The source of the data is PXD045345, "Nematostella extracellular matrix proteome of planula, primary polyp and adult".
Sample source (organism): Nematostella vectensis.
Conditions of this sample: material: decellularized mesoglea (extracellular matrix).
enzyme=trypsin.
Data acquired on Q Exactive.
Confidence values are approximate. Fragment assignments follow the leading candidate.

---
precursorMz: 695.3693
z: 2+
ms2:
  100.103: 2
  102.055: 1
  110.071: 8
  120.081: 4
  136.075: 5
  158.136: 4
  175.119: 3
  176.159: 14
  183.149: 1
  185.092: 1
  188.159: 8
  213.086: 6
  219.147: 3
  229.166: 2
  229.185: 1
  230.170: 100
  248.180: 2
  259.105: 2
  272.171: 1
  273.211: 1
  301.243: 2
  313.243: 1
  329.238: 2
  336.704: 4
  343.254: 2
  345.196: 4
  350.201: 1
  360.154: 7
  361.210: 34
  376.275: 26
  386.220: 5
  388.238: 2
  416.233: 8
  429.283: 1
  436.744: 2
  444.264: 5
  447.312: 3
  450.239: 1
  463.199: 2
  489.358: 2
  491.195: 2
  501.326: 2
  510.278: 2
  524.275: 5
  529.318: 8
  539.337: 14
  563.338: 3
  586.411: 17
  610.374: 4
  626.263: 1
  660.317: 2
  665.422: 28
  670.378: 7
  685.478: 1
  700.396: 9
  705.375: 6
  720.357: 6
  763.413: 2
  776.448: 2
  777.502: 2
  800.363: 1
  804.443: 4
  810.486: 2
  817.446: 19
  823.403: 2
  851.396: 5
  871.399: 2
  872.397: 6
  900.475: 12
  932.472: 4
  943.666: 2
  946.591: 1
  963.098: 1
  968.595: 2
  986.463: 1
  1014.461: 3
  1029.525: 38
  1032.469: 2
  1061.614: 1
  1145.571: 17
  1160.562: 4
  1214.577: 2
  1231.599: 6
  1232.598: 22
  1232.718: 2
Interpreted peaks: F immonium = 120.081, Y immonium = 136.075, cleaved tag = 230.170, int. PDF = 360.154, b1 = 361.210, y1 = 376.275, int. PDFM = 491.195, y2 = 539.337, y3 = 670.378, b4 = 720.357, y4 = 817.446, a5 = 823.403, b5 = 851.396, y5 = 932.472, a6 = 986.463, b6 = 1014.461, y6 = 1029.525
Best hit: [+229.1629]-MPDFMYK[+229.1629] (prob. 99%)
Formula: C59[13C]8H102N10[15N]2O15S2
Monoisotopic mass: 1388.7238 Da
Precursor error: +0.2 ppm
Bonds covered: 6 of 6
Protein match: CBS domain-containing protein (NEMVEDRAFT_v1g163878, A7RXK5)
Position in protein: 327-333
Organism: Nematostella vectensis
Stretches of unproven order: none